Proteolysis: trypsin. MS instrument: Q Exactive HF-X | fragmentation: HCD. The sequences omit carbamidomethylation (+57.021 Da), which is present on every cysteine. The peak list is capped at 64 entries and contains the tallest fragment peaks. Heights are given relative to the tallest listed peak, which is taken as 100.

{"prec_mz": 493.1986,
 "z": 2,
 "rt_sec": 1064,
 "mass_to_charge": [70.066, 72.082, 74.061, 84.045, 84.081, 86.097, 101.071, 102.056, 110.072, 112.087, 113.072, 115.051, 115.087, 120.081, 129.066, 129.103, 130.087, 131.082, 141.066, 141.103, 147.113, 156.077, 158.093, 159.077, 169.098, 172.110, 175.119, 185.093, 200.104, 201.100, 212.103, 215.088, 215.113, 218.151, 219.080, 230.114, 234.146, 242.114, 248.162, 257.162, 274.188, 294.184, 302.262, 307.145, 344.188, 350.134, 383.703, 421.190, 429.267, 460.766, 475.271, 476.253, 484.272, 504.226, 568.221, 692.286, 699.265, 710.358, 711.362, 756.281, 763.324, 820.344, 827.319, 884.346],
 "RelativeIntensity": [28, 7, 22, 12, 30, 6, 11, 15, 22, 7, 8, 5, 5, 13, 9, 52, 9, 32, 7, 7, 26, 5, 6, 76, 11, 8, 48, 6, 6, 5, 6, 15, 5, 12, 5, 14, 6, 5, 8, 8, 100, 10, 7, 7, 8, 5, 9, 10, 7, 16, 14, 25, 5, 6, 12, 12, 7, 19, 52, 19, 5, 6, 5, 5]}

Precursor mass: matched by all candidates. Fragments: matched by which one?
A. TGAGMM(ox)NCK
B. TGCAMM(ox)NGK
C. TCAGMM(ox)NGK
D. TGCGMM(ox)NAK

A: TGAGMM(ox)NCK.

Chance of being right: 0.95
Ions assigned: a1 = 74.061 | Imm-K-NH3 = 84.081 | y1-H2O = 129.103 | y1-NH3 = 130.087 | a2 = 131.082 | b2-H2O = 141.066 | y1 = 147.113 | b2 = 159.077 | b3-H2O = 212.103 | b3 = 230.114 | y2 = 307.145 | y5 2+ = 350.134 | y3 = 421.190 | y4-CH4SO = 504.226 | y4 = 568.221 | y6-CH4SO = 692.286 | y5 = 699.265 | y6 = 756.281 | y7-CH4SO = 763.324 | y8-CH4SO = 820.344 | y7 = 827.319 | y8 = 884.346